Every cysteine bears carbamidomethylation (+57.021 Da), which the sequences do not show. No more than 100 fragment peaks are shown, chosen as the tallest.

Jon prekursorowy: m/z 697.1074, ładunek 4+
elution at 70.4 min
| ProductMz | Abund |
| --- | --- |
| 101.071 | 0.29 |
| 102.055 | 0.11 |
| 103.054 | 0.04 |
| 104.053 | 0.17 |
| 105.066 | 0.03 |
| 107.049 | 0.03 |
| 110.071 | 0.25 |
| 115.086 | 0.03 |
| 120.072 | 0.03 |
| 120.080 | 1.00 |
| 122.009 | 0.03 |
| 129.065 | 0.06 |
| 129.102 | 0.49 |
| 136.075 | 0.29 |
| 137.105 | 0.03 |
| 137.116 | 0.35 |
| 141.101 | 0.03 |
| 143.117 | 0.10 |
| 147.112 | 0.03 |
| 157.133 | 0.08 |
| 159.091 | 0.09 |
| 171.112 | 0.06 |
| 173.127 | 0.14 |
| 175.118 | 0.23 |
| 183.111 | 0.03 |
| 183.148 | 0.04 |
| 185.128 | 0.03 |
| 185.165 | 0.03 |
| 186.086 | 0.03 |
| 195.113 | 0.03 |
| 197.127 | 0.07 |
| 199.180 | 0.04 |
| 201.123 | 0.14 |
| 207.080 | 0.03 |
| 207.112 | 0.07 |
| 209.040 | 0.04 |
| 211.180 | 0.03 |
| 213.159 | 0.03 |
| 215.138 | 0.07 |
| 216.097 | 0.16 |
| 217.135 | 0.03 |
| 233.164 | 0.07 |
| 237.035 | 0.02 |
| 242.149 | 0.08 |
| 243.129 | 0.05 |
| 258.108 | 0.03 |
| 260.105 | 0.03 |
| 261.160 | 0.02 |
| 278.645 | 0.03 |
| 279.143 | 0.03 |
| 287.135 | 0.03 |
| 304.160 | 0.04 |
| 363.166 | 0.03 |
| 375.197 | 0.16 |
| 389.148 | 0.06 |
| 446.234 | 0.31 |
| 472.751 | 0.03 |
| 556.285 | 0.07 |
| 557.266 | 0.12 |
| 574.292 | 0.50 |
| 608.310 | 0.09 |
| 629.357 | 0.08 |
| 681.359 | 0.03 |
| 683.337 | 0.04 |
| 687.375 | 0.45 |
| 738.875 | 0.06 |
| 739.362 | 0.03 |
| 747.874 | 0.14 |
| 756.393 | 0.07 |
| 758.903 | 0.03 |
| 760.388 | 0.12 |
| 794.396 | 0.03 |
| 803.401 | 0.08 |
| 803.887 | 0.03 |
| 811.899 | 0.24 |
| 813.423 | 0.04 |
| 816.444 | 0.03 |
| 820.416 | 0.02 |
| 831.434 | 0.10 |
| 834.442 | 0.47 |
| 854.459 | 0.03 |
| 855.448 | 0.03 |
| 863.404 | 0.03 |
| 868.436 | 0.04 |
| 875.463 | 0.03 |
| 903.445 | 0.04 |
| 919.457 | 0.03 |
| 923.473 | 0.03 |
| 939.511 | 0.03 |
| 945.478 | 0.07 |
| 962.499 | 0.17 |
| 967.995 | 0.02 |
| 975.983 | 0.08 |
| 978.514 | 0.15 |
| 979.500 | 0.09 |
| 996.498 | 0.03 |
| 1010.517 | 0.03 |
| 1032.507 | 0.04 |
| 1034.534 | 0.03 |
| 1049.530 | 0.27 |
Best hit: KIQASTMAFKQMEQISQFLQAAER selected as M+1
Certainty: strong
Competing matches: none in contention
Modified residues: none | Monoisotopic mass: 2783.4099 Da | Measured neutral mass: 2784.400 Da (M+1 peak) | Residues the ladder does not order: K1-T6, M7-A8, F9-E13
Annotated peaks:
- imm. Q, 101.07
- imm. E, 102.06
- imm. M, 104.05
- imm. F, 120.08
- internal IS-CO, 173.13
- y1, 175.12
- internal IS-H2O, 183.11
- internal IS, 201.12
- internal SQ, 216.10
- internal FL-CO, 233.16
- internal IQ, 242.15
- internal EQ, 258.11
- internal QM, 260.11
- internal FL, 261.16
- y5-H2O++, 278.65
- y2-NH3, 287.14
- y2, 304.16
- internal SQF, 363.17
- y3, 375.20
- internal QME, 389.15
- y4, 446.23
- y8-H2O++, 472.75
- y5-H2O, 556.29
- y5-NH3, 557.27
- y5, 574.29
- b16+++, 608.31
- b6, 629.36
- y6, 687.38
- b13-H2O++, 738.88
- b13-NH3++, 739.36
- b13++, 747.87
- b14++, 811.90
- b8-H2O, 813.42
- b8, 831.43
- y7, 834.44
- b15++, 868.44
- b16-NH3++, 903.45
- y8-NH3, 945.48
- y8, 962.50
- b17++, 975.98
- y9-NH3, 1032.51
- y9, 1049.53

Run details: Sample origin: Homo sapiens. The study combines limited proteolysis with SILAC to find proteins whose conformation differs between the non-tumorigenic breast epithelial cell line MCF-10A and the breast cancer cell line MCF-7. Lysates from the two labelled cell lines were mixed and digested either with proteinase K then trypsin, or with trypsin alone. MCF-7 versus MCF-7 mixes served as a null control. The sample: material: cell lysate; method: SILAC, Q Exactive; silac pair: MCF-10A vs MCF-7. enzyme=trypsin. Tandem mass spectra were obtained by HCD.